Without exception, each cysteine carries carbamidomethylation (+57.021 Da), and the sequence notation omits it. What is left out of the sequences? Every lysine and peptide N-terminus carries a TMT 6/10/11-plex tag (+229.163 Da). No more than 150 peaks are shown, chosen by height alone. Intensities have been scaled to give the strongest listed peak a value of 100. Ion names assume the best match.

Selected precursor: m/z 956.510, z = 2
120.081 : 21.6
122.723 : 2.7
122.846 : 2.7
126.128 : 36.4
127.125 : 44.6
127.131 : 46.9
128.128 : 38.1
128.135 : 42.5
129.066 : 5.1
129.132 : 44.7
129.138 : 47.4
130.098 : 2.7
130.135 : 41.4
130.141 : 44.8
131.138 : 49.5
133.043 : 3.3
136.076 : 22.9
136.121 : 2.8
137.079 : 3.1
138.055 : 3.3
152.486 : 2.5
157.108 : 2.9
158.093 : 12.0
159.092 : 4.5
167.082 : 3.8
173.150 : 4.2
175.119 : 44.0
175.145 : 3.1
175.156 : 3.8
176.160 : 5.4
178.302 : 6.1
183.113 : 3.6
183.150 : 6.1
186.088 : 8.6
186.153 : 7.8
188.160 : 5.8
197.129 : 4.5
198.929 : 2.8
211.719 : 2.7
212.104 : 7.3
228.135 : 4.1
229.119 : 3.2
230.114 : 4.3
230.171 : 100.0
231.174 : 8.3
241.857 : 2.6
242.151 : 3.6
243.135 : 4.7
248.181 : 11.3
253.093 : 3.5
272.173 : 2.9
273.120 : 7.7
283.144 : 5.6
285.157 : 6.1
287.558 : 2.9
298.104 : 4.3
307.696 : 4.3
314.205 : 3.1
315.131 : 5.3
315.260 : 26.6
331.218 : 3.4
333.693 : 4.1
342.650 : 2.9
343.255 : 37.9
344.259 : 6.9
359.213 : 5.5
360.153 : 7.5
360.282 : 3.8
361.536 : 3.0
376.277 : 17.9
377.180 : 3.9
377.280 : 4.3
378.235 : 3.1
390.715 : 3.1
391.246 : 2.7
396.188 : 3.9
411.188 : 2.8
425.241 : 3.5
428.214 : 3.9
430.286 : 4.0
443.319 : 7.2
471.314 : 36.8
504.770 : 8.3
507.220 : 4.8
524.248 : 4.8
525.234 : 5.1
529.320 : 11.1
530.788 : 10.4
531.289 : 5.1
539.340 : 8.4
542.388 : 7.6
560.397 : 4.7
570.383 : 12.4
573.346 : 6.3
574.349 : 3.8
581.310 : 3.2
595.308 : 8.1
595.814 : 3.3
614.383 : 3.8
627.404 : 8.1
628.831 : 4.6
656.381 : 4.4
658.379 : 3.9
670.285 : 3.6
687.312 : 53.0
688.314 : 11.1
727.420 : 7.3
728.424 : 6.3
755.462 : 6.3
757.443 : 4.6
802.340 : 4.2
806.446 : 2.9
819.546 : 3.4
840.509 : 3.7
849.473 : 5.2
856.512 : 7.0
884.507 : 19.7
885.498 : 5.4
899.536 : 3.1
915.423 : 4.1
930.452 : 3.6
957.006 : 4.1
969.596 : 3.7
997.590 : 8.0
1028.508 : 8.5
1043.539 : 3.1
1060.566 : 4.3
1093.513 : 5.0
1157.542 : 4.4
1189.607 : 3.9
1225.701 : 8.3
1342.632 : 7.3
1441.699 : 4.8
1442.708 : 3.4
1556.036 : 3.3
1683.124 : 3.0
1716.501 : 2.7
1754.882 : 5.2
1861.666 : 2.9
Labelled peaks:
175.119: y_1+ +R
377.180: y_3+ +SD
524.248: y_4+ +F
687.312: y_5+ +Y
802.340: y_6+ +D
915.423: y_7+ +I
1028.508: y_8+ +L
1157.542: y_9+ +E
1342.632: y_11+ +GQ
1441.699: y_12+ +V
343.255: b_1+ +L
471.314: b_2+ +Q
570.383: b_3+ +V
627.404: b_4+ +G
755.462: b_5+ +Q
884.507: b_6+ +E
997.590: b_7+ +L
1225.701: b_9+ +ID
157.108: y_1-H2O+
158.093: y_1-NH3+
273.120: y_2-NH3+
360.153: y_3-NH3+
507.220: y_4-NH3+
670.285: y_5-NH3+
315.260: a_1+
443.319: a_2+
542.388: a_3+
856.512: a_6+
969.596: a_7+
186.088: internal-GQ
228.135: internal-QV
229.119: internal-ID
243.135: internal-EL
285.157: internal-QVG
315.131: internal-GQE
428.214: internal-GQEL
120.081: immonium F
136.076: immonium Y
230.171: whole tag
126.128: reporter
127.125: reporter
127.131: reporter
128.128: reporter
128.135: reporter
129.132: reporter
129.138: reporter
130.135: reporter
130.141: reporter
131.138: reporter
137.079: immonium Y M+1
231.174: whole tag M+1
344.259: b_1+ M+1
688.314: y_5+ M+1
1442.708: y_12+ M+1
Suggested sequence: LQVGQELIDYFSDR (0.99)
Modified residues: only the fixed ones | Elemental formula: C83[13C]4H135N20[15N]O27 | Monoisotopic mass: 1910.9941 Da | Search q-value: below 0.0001 | Observed mass: 1911.005 Da

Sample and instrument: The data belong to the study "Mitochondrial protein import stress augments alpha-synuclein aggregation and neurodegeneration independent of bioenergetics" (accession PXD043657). Sample source (organism): Mus musculus. Recorded for this sample: material: spinal cord, Triton X-100 insoluble fraction; extract: 0.5% Triton X-100 insoluble fraction. Cleaved with trypsin. Instrument | Orbitrap Fusion Lumos.